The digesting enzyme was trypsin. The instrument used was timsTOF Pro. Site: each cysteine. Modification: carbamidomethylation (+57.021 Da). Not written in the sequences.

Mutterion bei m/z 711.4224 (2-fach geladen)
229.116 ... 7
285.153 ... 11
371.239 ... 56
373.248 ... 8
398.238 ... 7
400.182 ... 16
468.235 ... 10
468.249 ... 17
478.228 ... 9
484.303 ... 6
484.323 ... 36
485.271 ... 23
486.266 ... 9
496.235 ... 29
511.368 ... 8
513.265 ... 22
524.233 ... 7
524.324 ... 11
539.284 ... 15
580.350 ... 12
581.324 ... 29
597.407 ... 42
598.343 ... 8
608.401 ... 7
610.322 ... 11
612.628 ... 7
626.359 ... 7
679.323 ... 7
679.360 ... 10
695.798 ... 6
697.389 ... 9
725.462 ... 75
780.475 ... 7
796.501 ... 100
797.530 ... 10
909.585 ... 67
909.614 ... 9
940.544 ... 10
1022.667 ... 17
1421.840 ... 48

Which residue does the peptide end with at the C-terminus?
The residue is arginine (R).

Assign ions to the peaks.
371.239  y3 +PVR
484.323  y4 +L
597.407  y5 +I
725.462  y6 +Q
796.501  y7 +A
909.585  y8 +L
1022.667  y9 +L
229.116  b2 +LD
400.182  b4 +GN
513.265  b5 +L
697.389  b7 +LA
496.235  b5-NH3
485.271  a5
1421.840  p
285.153  GNL internal
398.238  GNLL internal

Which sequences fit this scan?
LDGNLLAQILPVR (99%)

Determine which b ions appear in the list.
b2, b4, b5 and b7.